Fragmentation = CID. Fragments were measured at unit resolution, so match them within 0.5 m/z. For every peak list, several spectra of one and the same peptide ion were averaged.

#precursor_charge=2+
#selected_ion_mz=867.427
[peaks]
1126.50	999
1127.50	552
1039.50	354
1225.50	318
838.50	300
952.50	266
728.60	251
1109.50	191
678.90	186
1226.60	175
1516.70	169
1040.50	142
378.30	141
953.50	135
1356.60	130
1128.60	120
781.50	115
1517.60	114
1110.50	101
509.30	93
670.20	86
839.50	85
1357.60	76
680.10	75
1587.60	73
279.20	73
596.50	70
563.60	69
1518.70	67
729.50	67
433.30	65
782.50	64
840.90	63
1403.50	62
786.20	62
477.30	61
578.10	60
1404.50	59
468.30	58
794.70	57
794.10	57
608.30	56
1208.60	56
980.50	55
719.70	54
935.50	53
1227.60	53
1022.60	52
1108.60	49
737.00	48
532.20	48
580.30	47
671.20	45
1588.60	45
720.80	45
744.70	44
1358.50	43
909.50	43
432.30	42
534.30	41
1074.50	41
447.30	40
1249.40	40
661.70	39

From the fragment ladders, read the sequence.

For precursor m/z 867.427 and charge 2+: neutral mass 1732.839 Da.

y fragments, read from the C-terminus, starting with one water and one proton (19.018):
y ion 468.30: +449.28 = a stretch that the mass alone does not identify
y ion 596.50: +128.20 = K/Q
y ion 781.50: +185.00 = a gap consistent with A + N, or G + K/Q
y ion 838.50: +57.00 = G
y ion 952.50: +114.00 = N
y ion 1039.50: +87.00 = S
y ion 1126.50: +87.00 = S
y ion 1225.50: +99.00 = V
y ion 1356.60: +131.10 = M
From: last y ion; to: whole peptide (MH+); difference: 377.25 = a stretch that the mass alone does not identify

The b series is read from the N-terminus and starts from a proton (1.007):
b2 279.20: +278.19 = a gap consistent with D + Y, or F + M, or M + M(+15.99)
b3 378.30: +99.10 = V
b4 509.30: +131.00 = M
b5 608.30: +99.00 = V
b ion 1403.50: +795.20 = a stretch that the mass alone does not identify
b ion 1516.70: +113.20 = L/I
b ion 1587.60: +70.90 = A
Gap from the last b ion to MH+ - H2O: 128.24 = K/Q

b 1403.50 plus y 468.30 differs from the neutral mass plus two protons by 136.95 = H

Combined: <278.19>VMVSSNG<185.00>(K/Q)HLA(K/Q). These steps give only the mass of each gap. Mass does not tell L from I, so L stands for either.

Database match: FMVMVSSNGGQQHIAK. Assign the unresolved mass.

- FM: calculated 278.109, observed 278.19
- GQ: calculated 185.080, observed 185.00
The peptide's calculated mass is 1732.839 Da.

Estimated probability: 99%
Annotation:
279.20: b2
378.30: b3
468.30: y4
509.30: b4
580.30: a5
596.50: y5
608.30: b5
678.90: y13^2
728.60: y14^2
781.50: y7
794.10: y15^2
838.50: y8
839.50: y8 iso1
952.50: y9
1022.60: y10-17
1039.50: y10
1040.50: y10 iso1
1108.60: y11-18
1109.50: y11-17
1110.50: y11-17 iso1
1126.50: y11
1127.50: y11 iso1
1208.60: y12-17
1225.50: y12
1226.60: y12 iso1
1249.40: b12-17
1356.60: y13
1357.60: y13 iso1
1403.50: b13
1404.50: b13 iso1
1516.70: b14
1517.60: b14 iso1
1587.60: b15
1588.60: b15 iso1